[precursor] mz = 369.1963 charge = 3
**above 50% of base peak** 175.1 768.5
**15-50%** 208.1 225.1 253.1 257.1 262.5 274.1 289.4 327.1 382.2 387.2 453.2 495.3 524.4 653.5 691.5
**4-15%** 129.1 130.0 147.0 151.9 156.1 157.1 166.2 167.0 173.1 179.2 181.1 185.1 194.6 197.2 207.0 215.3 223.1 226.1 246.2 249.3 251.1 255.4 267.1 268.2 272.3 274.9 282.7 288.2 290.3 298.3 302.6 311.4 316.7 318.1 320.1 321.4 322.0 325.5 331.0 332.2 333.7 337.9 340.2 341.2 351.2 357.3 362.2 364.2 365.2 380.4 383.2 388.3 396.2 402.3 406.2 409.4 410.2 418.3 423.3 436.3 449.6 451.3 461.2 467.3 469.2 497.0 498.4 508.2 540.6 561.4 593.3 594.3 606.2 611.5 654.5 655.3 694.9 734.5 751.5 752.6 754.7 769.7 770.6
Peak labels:
y1-H2O 157.1
a2 173.1
y1 175.1
y6+++ or y2-NH3 257.1
y2 274.1
y3 387.2
y3 isotope 388.3
b4 or y7++ 453.2
y4 524.4
y5 653.5
y5 isotope 654.5
y6 768.5
Top hit: LSHDEHLVR (confidence 99%)
Elemental formula: C47H76N16O15; Precursor mass error: -0.5 ppm; Bond coverage: 6 of 8; Measured neutral mass: 1104.567 Da

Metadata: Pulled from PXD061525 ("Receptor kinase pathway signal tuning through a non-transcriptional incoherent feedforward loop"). Species sampled: Arabidopsis thaliana. Sample conditions: treatment: CLE45 peptide; material: roots; dose: 20 nM; time: 3 h treatment; extract: anti-GFP immunoprecipitate, gel lane 15-250 kDa. Digestion of the proteins employed trypsin. MS/MS acquired on Orbitrap Fusion. Fragment tolerance: 0.5 m/z.